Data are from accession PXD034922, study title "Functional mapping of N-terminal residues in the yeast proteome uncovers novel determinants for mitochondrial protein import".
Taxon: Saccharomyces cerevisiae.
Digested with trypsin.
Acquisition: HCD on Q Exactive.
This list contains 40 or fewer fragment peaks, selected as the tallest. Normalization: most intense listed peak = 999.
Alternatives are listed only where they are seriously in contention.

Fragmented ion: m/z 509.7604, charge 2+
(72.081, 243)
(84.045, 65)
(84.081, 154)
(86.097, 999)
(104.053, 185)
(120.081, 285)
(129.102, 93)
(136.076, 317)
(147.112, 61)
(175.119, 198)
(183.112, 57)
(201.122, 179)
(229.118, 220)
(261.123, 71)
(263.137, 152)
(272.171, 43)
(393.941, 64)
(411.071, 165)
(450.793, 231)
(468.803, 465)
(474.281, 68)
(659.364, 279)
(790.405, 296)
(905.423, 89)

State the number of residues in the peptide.
The peptide is 8 residues long.

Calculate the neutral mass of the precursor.
Mass (neutral) 1017.506 Da, computed as (m/z − 1.00728) × 2.

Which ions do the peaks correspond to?
175.12: y1, 474.28: y3, 659.36: y5, 790.41: y6, 905.42: y7, 229.12: b2, 201.12: a2, 84.05: imm(Q-17), 86.10: imm(L/I), 104.05: imm(M)

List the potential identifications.
1. LDMGQWIR 99%